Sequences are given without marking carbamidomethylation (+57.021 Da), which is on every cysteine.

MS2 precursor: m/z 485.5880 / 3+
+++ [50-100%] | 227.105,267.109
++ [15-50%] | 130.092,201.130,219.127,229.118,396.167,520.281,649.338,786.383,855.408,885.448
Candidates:
- DILDLVHEFPEK: 0.90
Mods: none
Chemical formula: C67H103N15O21
Monoisotopic mass: 1453.7453 Da
Mass error: -2.1 ppm
Bonds covered: 4 of 11
From protein: Oxidoreductase NAD-binding domain-containing protein 1 (Oxnad1, Q8VE38)
Residues: 226-237
Protein's organism: Mus musculus
Explained peaks: y6 786.383, b2 229.118, y4 520.281, y7 885.448

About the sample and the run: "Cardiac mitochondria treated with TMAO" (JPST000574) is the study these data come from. The sample is from Mus musculus. Cardiac mitochondrial fractions; SDS-PAGE lanes cut into 7 sections, in-gel trypsin digestion; nano-LC (ChromeXP C18 chip, trap and elute, 40 min gradient) coupled to TripleTOF 5600+ via nano-ESI, duplicate injections. Conditions of this sample: run type: fraction series; material: cardiac mitochondria; extract: SDS-PAGE in-gel tryptic digest. Digestion of the proteins employed trypsin. Which instrument? TripleTOF 5600.